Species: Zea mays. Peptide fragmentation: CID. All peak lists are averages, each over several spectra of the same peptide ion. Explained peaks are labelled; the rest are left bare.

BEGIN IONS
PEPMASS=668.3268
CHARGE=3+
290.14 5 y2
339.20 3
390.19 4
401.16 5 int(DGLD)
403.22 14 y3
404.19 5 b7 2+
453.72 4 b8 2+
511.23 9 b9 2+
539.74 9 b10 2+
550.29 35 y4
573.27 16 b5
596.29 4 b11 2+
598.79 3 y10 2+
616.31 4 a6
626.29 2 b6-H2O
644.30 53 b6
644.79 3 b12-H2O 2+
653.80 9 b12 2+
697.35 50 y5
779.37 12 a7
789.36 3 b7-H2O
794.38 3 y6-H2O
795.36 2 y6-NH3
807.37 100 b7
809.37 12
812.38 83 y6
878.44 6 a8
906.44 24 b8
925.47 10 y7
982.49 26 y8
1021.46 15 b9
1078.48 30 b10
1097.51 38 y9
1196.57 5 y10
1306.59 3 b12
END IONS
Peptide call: RPFGDAYVDGLDFFLDR 99%
Modifications: none; Calculated monoisotopic mass: 2001.9585 Da; Backbone bonds with an ion: 11 of 16; Order taken from the database: R1-D5, D16-R17